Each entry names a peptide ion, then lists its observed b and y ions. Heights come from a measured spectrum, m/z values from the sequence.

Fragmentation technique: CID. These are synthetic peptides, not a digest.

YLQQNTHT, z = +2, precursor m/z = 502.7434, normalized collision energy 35
257.124	7	y2
277.155	49	b2
358.172	7	y3
364.670	50	y6++
405.213	21	b3
421.212	14	y7++
443.214	15	b7++
472.215	25	y4
533.272	7	b4
600.274	40	y5
647.315	7	b5
728.332	100	y6
748.362	2	b6
841.416	4	y7

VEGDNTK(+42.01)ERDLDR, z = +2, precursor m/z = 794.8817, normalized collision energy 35
401.167	1	b4
403.230	23	y3
487.257	2	y7++
515.210	2	b5
518.257	5	y4
537.781	1	y8++
594.802	100	y9++
652.315	5	y10++
674.358	5	y5
680.826	70	y11++
745.348	4	y12++
786.363	60	b7
915.405	1	b8
1071.506	5	b9
1186.533	41	b10
1299.618	4	b11
1414.645	43	b12

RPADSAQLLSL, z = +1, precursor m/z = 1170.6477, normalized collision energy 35
440.225	100	b4
527.257	5	b5
598.294	5	b6
726.353	10	b7
839.437	11	b8
917.494	4	y9
952.521	20	b9
1014.547	5	y10
1039.553	40	b10

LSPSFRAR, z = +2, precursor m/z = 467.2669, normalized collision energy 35
175.119	4	y1
201.123	4	b2
246.156	2	y2
367.209	100	y6++
380.211	1	b7++
402.257	7	y3
410.725	26	y7++
532.277	3	b5
549.326	2	y4
636.358	3	y5
688.378	2	b6
733.410	10	y6
759.415	6	b7

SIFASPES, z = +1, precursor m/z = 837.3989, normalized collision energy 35
332.145	100	y3
348.192	7	b3
419.177	48	y4
490.214	11	y5
506.261	86	b5
603.314	8	b6
637.283	36	y6
732.356	36	b7

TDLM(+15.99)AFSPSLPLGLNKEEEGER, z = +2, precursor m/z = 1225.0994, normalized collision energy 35
361.183	5	y3
490.226	5	y4
548.238	2	b5
619.268	5	y5
685.849	3	y12++
695.307	5	b6
742.391	2	y13++
748.311	8	y6
782.339	6	b7
785.907	1	y14++
834.434	8	y15++
851.448	1	b16++
876.406	6	y7
877.950	13	y16++
879.392	1	b8
915.969	2	b17++
951.484	11	y17++
966.424	4	b9
980.490	1	b18++
987.002	14	y18++
990.449	11	y8
1045.012	3	b19++
1060.520	11	y19++
1073.522	2	b20++
1079.508	10	b10
1103.533	8	y9
1117.062	73	y20++
1138.044	6	b21++
1160.554	52	y10
1176.561	23	b11
1273.638	8	y11
1346.666	2	b13
1370.691	100	y12
1459.750	2	b14
1483.775	10	y13
1570.807	8	y14
1667.860	88	y15
1754.892	36	y16
1830.931	4	b17
1901.960	8	y17
1959.973	3	b18
1972.997	2	y18

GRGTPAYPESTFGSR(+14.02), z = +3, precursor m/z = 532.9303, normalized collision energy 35
189.135	1	y1
276.167	2	y2
333.188	16	y3
334.672	2	y6++
352.180	28	b7++
399.193	2	y7++
400.706	6	b8++
447.719	100	y8++
465.227	14	b9++
480.257	16	y4
508.743	7	b10++
540.289	5	b6
559.267	14	b11++
581.304	5	y5
613.296	1	y11++
632.801	15	b12++
661.312	6	b13++
668.336	9	y6
703.352	50	b7
797.379	6	y7
894.432	13	y8
929.448	1	b9

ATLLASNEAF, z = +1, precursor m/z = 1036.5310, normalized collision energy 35
399.260	3	b4
470.297	8	b5
480.209	2	y4
557.329	6	b6
567.241	8	y5
638.278	12	y6
671.372	9	b7
751.362	14	y7
800.415	81	b8
864.446	9	y8
871.452	100	b9
965.494	2	y9

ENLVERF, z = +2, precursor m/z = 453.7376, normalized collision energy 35
166.086	18	y1
244.093	9	b2
322.187	100	y2
332.195	9	y5++
357.177	17	b3
371.198	8	b6++
389.216	1	y6++
550.298	66	y4
585.288	2	b5
663.382	18	y5
741.389	7	b6

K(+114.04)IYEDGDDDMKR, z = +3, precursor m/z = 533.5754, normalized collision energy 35
175.119	7	y1
217.631	7	y3++
275.144	8	y4++
303.214	5	y2
324.671	3	b4++
332.658	20	y5++
356.229	15	b2
382.185	2	b5++
390.171	5	y6++
410.695	3	b6++
418.682	42	y7++
434.254	9	y3
468.209	4	b7++
476.195	30	y8++
519.293	18	b3
525.722	2	b8++
540.717	3	y9++
549.281	7	y4
583.236	5	b9++
622.248	100	y10++
648.335	5	b4
664.308	12	y5
678.790	23	y11++
712.804	3	b11++
763.362	11	b5
779.335	3	y6
820.384	2	b6
836.357	6	y7
935.411	4	b7
951.384	6	y8
1050.438	1	b8
1165.464	1	b9

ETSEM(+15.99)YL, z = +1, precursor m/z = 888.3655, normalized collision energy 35
295.165	6	y2
442.201	32	y3
447.172	6	b4
571.243	9	y4
594.208	32	b5
658.275	30	y5
757.271	100	b6
759.323	4	y6